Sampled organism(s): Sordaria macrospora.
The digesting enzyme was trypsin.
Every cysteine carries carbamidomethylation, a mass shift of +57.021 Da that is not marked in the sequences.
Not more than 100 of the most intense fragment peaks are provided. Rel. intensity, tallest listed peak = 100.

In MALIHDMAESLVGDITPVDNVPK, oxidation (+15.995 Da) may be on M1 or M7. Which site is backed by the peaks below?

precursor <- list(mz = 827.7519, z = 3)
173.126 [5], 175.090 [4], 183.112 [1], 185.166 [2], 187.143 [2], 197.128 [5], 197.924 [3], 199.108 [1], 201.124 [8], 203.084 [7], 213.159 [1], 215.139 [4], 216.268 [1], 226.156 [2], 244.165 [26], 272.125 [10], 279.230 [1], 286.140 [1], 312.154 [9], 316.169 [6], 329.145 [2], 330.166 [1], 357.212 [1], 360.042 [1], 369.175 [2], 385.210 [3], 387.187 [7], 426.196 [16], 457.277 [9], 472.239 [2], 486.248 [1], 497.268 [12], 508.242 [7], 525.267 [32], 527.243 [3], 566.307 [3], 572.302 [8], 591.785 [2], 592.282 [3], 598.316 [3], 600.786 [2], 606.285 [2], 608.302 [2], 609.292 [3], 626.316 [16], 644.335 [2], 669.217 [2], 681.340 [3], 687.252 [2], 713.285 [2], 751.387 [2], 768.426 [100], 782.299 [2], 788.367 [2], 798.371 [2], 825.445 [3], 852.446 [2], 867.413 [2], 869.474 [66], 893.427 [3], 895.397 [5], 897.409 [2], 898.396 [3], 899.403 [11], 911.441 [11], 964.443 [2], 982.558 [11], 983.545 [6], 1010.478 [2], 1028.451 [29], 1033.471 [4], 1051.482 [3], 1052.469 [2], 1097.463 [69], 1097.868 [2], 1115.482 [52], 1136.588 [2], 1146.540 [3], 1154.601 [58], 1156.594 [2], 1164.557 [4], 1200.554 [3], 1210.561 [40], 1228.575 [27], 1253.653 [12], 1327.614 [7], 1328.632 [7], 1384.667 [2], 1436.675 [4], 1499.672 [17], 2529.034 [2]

The location is M7: MALIHDM(ox)AESLVGDITPVDNVPK. Judged by b2 at 203.084, b3 at 316.169 and b6 at 681.340, the fit is to M7 and not to M1.

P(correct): 99%
Explained peaks: a2 (175.090) | internal SL-H2O (183.112) | internal LV-CO (185.166) | internal IT-CO (187.143) | internal PV (197.128) | internal TP (199.108) | internal SL (201.124) | b2 (203.084) | internal LV (213.159) | internal IT (215.139) | y2-H2O (226.156) | y2 (244.165) | internal VGD (272.125) | internal GDI (286.140) | internal PVD (312.154) | b3 (316.169) | internal VDN (329.145) | internal ESL (330.166) | internal SLVG (357.212) | internal LVGD (385.210) | internal GDIT (387.187) | internal PVDN (426.196) | y4 (457.277) | internal PVDNV (525.267) | b5 (566.307) | y5 (572.302) | b6 (681.340) | y7-NH3 (751.387) | y7 (768.426) | y8-NH3 (852.446) | y8 (869.474) | b8 (899.403) | y9 (982.558) | b9 (1028.451) | b10-CH4SO (1051.482) | b10-H2O (1097.463) | b10 (1115.482) | y11-H2O (1136.588) | y11 (1154.601) | b11-H2O (1210.561) | b11 (1228.575) | y12 (1253.653) | b12 (1327.614) | b13 (1384.667) | b14 (1499.672)